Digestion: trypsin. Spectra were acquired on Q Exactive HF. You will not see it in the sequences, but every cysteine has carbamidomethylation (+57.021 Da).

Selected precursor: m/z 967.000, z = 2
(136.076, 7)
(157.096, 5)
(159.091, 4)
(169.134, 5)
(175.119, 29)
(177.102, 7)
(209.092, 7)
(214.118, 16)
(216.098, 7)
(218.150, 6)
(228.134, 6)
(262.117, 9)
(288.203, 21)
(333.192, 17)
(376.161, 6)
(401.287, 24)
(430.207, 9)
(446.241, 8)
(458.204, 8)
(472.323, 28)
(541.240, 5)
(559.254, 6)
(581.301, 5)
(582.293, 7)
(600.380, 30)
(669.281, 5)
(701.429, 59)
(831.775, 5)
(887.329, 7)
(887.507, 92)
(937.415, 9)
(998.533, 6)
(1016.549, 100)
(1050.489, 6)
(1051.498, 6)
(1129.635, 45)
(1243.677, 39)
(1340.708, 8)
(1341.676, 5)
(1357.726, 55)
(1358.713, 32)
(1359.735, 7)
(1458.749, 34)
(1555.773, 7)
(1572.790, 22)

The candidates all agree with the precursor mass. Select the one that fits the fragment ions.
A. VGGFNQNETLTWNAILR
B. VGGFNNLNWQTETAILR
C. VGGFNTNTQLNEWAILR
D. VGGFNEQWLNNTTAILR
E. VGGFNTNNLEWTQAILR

(E)

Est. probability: 99%
Fragment matches: y1 +R = 175.12 | y2 +L = 288.20 | y3 +I = 401.29 | y4 +A = 472.32 | y5 +Q = 600.38 | y6 +T = 701.43 | y7 +W = 887.51 | y8 +E = 1016.55 | y9 +L = 1129.64 | y10 +N = 1243.68 | y11 +N = 1357.73 | b2 +VG = 157.10 | b3 +G = 214.12 | y8-H2O = 998.53 | y13-NH3 = 1555.77 | b5-NH3 = 458.20 | b6-NH3 = 559.25 | int NT = 216.10 | int NL = 228.13 | int FN = 262.12 | int GGFN = 376.16 | Imm-W = 159.09